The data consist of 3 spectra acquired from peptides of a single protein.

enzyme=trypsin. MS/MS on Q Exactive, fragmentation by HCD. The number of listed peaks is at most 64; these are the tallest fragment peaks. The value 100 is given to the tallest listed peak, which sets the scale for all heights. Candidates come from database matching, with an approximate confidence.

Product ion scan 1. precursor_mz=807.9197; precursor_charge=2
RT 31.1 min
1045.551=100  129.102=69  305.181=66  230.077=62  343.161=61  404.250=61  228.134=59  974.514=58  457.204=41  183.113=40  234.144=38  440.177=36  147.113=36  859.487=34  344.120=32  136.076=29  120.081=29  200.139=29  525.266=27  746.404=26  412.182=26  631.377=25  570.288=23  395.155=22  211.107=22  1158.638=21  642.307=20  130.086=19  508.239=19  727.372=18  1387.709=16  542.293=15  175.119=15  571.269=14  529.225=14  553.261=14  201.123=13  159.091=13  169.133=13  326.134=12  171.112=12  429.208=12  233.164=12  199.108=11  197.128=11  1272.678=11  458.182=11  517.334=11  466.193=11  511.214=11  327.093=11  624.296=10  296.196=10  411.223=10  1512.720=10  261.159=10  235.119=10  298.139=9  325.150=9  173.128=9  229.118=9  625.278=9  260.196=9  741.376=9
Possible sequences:
#1 LNDNLADLDNIVASK (high, 99%)
Assigned peaks: 129.10 = y1-H2O | 130.09 = y1-NH3 | 147.11 = y1 | 171.11 = int VA | 200.14 = a2 | 201.12 = int DL-CO | 211.11 = b2-NH3 | 228.13 = b2 | 229.12 = int DL | 230.08 = int ND | 234.14 = y2 | 305.18 = y3 | 325.15 = b3-H2O | 326.13 = b3-NH3 | 343.16 = b3 | 344.12 = int NDN | 404.25 = y4 | 429.21 = a4 | 440.18 = b4-NH3 | 457.20 = b4 | 517.33 = y5 | 542.29 = a5 | 553.26 = b5-NH3 | 570.29 = b5 | 624.30 = b6-NH3 | 631.38 = y6 | 746.40 = y7 | 859.49 = y8 | 974.51 = y9 | 1045.55 = y10 | 1158.64 = y11 | 1272.68 = y12 | 1387.71 = y13

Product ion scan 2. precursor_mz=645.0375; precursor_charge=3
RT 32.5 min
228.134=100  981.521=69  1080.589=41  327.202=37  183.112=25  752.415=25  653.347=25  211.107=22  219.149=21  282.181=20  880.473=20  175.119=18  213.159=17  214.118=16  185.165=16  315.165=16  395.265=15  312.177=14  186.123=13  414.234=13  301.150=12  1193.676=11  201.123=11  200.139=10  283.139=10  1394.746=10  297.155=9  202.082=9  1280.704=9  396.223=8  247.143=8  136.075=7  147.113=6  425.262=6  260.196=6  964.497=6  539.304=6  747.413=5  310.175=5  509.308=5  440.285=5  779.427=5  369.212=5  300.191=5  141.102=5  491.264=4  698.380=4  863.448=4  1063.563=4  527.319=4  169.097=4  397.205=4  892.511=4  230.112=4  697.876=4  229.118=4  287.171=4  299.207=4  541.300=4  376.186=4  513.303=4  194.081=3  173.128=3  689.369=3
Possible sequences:
#1 LNVLVNSLVTQVNNLHR (high, 99%)
Assigned peaks: 173.13 = int SL-CO | 175.12 = y1 | 183.11 = int SL-H2O | 185.17 = int VL-CO | 186.12 = int NV-CO | 200.14 = a2 | 201.12 = int SL | 202.08 = int NS | 211.11 = b2-NH3 | 213.16 = int VL | 214.12 = int NV | 228.13 = b2 | 230.11 = int TQ | 282.18 = int SLV-H2O | 283.14 = int VNS-H2O | 297.16 = int NSL-H2O | 299.21 = a3 | 300.19 = int SLV | 301.15 = int VNS | 310.18 = b3-NH3 | 312.18 = y2 | 315.17 = int NSL | 327.20 = b3 | 414.23 = int LVNS | 425.26 = y3 | 440.29 = b4 | 491.26 = y8++ | 539.30 = y4 | 653.35 = y5 | 689.37 = y12-NH3++ | 697.88 = y12++ | 698.38 = y12++ M+1 | 747.41 = y13++ | 752.42 = y6 | 863.45 = y7-NH3 | 880.47 = y7 | 964.50 = y8-NH3 | 981.52 = y8 | 1063.56 = y9-NH3 | 1080.59 = y9 | 1193.68 = y10 | 1280.70 = y11 | 1394.75 = y12

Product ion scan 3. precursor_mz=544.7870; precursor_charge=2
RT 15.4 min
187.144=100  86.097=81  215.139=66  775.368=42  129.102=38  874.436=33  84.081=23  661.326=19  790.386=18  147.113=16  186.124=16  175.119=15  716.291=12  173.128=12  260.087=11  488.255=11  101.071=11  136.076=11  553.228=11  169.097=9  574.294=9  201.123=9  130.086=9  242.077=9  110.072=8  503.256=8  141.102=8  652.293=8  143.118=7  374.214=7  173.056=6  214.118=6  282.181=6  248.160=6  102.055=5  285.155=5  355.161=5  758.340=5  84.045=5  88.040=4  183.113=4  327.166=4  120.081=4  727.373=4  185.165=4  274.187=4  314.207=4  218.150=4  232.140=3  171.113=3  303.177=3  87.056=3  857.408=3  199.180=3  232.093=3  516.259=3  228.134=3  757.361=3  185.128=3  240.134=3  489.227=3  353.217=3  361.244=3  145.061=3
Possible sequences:
#1 TLVNSAEAQR (high, 99%)
Assigned peaks: 84.05 = immonium E-H2O | 86.10 = immonium L/I | 87.06 = immonium N | 101.07 = immonium Q | 102.06 = immonium E | 175.12 = y1 | 186.12 = int VN-CO | 187.14 = a2 | 214.12 = int VN | 215.14 = b2 | 303.18 = y2 | 314.21 = b3 | 374.21 = y3 | 503.26 = y4 | 574.29 = y5 | 661.33 = y6 | 757.36 = y7-H2O | 758.34 = y7-NH3 | 775.37 = y7 | 857.41 = y8-NH3 | 874.44 = y8

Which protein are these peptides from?
Flagellar hook-associated protein 1 (flgK, A3DHL7, Acetivibrio thermocellus).

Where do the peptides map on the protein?
LNVLVNSLVTQVNNLHR (312-328), LNDNLADLDNIVASK (360-374), TLVNSAEAQR (432-441).

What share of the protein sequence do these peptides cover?
42 of 489 amino acid residues (9%).